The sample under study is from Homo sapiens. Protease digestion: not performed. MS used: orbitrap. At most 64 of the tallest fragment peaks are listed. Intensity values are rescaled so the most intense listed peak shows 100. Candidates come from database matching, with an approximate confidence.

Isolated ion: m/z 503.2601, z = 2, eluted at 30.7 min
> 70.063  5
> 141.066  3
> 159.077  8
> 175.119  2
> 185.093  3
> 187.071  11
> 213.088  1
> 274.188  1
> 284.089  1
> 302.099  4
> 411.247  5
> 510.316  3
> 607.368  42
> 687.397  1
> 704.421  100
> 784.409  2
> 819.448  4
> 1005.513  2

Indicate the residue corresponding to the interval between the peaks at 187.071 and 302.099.
The interval measures 115.028 and matches aspartate (D), residue mass 115.027.

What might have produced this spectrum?
GEDPPVHVR (very strong, 99%)

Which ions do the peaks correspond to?
ion	m/z
y1	175.119
y2	274.188
y3	411.247
y4	510.316
y5	607.368
y6	704.421
y7	819.448
b2	187.071
b3	302.099
y6-NH3	687.397
b3-H2O	284.089
a2	159.077
parent	1005.513
internal DP-CO	185.093
internal DP	213.088
imm(P)	70.063

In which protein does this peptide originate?
Nephrocystin-4 (NPHP4, O75161), residues 1165 to 1173.

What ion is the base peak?
The ion at m/z 704.421 is y6, corresponding to the last 6 residues (PPVHVR), charge 1+.

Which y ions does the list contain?
y1, y2, y3, y4, y5, y6 and y7.